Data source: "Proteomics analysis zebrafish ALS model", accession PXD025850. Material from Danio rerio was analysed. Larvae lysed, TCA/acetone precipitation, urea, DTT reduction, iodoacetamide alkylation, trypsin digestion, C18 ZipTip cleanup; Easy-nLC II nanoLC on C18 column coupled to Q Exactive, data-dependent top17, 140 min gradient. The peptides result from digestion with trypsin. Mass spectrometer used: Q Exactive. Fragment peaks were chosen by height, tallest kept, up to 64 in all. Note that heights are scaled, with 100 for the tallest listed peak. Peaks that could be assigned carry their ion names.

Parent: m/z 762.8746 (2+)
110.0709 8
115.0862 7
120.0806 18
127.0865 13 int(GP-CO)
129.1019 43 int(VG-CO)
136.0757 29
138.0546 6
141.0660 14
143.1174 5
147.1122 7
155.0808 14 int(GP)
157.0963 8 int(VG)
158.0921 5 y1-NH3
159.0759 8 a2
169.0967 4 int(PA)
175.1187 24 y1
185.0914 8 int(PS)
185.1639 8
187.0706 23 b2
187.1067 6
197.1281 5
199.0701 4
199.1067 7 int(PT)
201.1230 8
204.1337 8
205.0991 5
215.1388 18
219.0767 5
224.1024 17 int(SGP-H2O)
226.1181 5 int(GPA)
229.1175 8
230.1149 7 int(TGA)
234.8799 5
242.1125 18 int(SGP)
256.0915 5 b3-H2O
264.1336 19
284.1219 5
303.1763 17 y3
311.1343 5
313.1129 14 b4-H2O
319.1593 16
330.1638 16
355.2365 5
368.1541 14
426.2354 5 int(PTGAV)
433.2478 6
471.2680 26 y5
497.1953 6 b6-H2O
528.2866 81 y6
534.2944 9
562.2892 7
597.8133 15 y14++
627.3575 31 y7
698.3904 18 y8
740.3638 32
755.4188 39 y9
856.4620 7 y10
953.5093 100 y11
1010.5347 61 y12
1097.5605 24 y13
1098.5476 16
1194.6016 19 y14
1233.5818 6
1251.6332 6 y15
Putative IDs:
  GESGPSGPTGAVGPAGAR, 99%
Elemental formula: C62H101N21O24 | Precursor error: +1.2 ppm | Share of listed intensity explained: 67% | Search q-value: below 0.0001 | Precursor neutral mass: 1523.735 Da | Stretches of unproven order: G1-E2, P14-A15, G16-A17